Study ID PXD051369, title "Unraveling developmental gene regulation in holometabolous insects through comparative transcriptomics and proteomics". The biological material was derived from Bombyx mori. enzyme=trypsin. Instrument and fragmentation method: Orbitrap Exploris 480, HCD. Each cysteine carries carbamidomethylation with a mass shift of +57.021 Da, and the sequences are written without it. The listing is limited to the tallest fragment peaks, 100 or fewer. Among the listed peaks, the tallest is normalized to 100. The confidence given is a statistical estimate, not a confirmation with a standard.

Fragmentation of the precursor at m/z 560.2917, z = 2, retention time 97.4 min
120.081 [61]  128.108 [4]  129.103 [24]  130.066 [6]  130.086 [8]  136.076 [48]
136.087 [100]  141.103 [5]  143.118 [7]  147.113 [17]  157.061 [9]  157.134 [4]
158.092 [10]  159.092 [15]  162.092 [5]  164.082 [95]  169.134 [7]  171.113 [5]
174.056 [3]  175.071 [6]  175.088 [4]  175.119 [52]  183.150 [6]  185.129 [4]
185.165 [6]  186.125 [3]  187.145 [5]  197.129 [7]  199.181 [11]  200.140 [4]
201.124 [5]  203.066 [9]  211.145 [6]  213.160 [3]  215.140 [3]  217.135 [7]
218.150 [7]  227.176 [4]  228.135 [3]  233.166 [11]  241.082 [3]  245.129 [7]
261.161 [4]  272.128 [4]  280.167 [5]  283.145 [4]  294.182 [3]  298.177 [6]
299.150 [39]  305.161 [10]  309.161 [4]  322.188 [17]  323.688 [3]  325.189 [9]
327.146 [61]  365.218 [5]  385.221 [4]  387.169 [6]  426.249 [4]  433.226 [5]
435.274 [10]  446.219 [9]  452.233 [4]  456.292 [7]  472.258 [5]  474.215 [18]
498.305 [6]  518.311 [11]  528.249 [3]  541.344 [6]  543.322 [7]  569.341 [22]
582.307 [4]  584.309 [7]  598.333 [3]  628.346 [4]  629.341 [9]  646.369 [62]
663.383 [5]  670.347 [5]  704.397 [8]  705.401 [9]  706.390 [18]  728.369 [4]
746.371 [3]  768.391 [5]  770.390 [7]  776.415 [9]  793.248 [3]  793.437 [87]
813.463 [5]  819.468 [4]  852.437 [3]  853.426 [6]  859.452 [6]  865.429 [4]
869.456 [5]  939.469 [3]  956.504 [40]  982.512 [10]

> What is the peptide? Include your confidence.
(+26.02)-HYFPVQFR, 0.90

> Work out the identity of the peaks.
120.081: imm(F), 136.076: imm(Y), 136.087: a1, 158.092: y1-NH3, 164.082: b1, 169.134: int(PV-CO), 175.119: y1, 197.129: int(PV), 200.140: int(VQ-CO), 217.135: int(FP-CO), 228.135: int(VQ), 245.129: int(FP), 299.150: a2, 305.161: y2-NH3, 322.188: y2, 323.688: y5++, 325.189: int(PVQ), 327.146: b2, 446.219: a3, 472.258: int(FPVQ), 474.215: b3, 629.341: y5-NH3, 646.369: y5, 776.415: y6-NH3, 793.437: y6, 939.469: y7-NH3, 956.504: y7

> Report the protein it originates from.
30K protein 8 (100146102, H9J4M4), residues 97 to 104 (not unique: other genes encoding it, 1).

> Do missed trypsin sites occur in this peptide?
No site was missed.